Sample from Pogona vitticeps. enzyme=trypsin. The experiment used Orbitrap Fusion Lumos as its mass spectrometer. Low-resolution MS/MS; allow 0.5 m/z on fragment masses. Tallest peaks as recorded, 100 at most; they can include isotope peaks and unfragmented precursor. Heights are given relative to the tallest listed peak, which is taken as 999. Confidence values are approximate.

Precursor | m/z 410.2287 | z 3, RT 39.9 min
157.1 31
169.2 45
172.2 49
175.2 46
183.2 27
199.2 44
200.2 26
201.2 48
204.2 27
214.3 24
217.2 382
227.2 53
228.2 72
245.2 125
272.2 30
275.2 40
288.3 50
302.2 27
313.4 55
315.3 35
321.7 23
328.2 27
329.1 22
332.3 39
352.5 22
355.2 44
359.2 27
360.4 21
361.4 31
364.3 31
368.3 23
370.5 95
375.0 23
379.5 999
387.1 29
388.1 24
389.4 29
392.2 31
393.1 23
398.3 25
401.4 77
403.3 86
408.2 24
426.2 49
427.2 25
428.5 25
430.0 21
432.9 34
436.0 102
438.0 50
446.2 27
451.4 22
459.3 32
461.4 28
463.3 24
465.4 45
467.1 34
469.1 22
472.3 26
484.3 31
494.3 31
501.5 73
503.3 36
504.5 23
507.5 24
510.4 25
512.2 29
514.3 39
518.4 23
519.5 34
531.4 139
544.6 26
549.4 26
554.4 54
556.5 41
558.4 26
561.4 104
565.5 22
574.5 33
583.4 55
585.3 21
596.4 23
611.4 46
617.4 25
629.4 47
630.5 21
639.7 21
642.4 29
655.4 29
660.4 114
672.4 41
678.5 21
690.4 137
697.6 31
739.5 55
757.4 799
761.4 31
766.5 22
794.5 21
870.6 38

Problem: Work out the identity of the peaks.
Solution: 204.2 (y_2), 332.3 (y_3), 403.3 (y_4), 531.4 (y_5), 660.4 (y_6), 757.4 (y_7), 379.5 (y_7^2), 870.6 (y_8), 436.0 (y_8^2), 228.2 (b_3), 359.2 (b_4), 472.3 (b_5), 370.5 (y_7-H2O^2)

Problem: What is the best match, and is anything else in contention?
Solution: GGIMIPEKAQGK
Assignment confidence: near certain
Also possible: none

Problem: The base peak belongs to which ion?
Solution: m/z 379.5 is y_7^2: the last 7 residues (PEKAQGK), charge 2+.